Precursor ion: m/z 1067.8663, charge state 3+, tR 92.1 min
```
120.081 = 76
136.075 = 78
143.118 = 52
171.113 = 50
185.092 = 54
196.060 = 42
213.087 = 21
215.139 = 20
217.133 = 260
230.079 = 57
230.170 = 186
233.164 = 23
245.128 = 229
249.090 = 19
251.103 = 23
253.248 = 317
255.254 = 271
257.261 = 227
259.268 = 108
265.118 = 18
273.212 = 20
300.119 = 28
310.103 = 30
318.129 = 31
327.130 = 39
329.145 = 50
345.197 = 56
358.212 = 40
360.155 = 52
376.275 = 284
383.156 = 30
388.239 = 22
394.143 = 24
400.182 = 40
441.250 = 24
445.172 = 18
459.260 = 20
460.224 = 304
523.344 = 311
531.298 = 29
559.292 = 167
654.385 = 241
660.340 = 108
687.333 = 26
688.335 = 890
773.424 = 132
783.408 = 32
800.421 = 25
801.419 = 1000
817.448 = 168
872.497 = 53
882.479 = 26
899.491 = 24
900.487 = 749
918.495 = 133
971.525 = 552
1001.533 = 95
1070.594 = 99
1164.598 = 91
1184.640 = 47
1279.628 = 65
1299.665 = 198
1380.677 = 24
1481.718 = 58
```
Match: (+229.16)-DDVELVAVNDPFITTDYM(+15.99)TYMFK(+229.16)
Probability: 99%
Mods: a TMT 6/10/11-plex tag on the N-terminus, oxidation on M18 and a TMT 6/10/11-plex tag on K23
Calculated mass: 3200.5703 Da
Precursor mass error: +2.1 ppm
Matched intensity: 86%
Backbone bonds with an ion: 15 of 22
Observed mass: 3200.577 Da
Residues the ladder does not order: P11-M18
Ion assignments: 801.419 b5; 688.335 b4; 900.487 b6; 971.525 b7; 523.344 y2; 460.224 b2; 376.275 y1; 217.133 PF-28 internal; 654.385 y3; 245.128 PF internal; 1299.665 b10; 230.170 cleaved tag; 817.448 y4; 559.292 b3; 918.495 y5; 773.424 a5; 660.340 a4; 1070.594 b8; 1001.533 y6-64; 1164.598 y7-64; 136.075 imm(Y); 120.081 imm(F); 1279.628 y8-64; 1481.718 y10-64; 230.079 ND internal; 345.197 b1; 185.092 DP-28 internal; 872.497 a6; 143.118 VA-28 internal; 360.155 DPF internal; 171.113 VA internal; 329.145 VND internal; 1184.640 b9; 358.212 PFI internal; 400.182 AVND internal; 327.130 NDP internal; 783.408 b5-18; 318.129 TTD internal; 531.298 a3; 300.119 TTD-18 internal; 882.479 b6-18; 800.421 y4-17; 1380.677 y9-64; 213.087 DP internal; 459.260 PFIT internal; 215.139 IT internal; 249.090 M(+15.99)T internal; 265.118 TY internal

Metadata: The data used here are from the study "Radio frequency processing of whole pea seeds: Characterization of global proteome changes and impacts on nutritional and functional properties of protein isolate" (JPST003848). Sample species: Lathyrus oleraceus subsp. oleraceus. Digested with trypsin. These spectra were measured on Q Exactive.